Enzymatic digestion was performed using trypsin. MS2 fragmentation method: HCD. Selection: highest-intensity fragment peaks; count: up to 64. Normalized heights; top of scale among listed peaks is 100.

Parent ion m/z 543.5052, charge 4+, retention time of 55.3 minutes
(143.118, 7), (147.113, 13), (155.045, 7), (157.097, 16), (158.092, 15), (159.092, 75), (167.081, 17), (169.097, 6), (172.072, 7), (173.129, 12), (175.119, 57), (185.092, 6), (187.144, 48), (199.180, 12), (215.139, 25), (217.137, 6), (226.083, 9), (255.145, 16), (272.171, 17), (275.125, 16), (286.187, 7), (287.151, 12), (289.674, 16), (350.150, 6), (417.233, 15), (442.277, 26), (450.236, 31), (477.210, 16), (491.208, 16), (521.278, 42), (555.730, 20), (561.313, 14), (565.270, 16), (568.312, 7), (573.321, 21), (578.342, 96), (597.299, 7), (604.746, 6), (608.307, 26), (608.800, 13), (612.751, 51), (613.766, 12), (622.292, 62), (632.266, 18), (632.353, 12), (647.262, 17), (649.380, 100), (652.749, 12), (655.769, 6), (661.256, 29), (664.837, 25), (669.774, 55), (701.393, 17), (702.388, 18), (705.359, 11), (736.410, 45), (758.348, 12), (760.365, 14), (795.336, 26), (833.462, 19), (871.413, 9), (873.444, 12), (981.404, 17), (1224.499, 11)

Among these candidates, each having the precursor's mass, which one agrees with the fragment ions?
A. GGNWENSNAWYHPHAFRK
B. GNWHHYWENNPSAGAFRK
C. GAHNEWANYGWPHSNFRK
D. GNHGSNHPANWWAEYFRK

B
The b and y ion matches total 1 for A, 16 for B, 1 for C and 3 for D.

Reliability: 0.99
Ions assigned: 147.113 is y1, 155.045 is b2-NH3, 157.097 is internal-PS-CO, 159.092 is immonium W, 167.081 is internal-PS-H2O, 172.072 is b2, 185.092 is internal-PS, 275.125 is internal-HH, 286.187 is y2-NH3, 289.674 is y5++, 350.150 is internal-YW, 417.233 is y8++, 491.208 is b7++, 555.730 is b8++, 561.313 is y5-NH3, 578.342 is y5, 612.751 is b9++, 632.266 is b5, 632.353 is y6-NH3, 649.380 is y6, 661.256 is b10-NH3++, 669.774 is b10++, 736.410 is y7, 795.336 is b6, 833.462 is y8, 981.404 is b7, 1224.499 is b9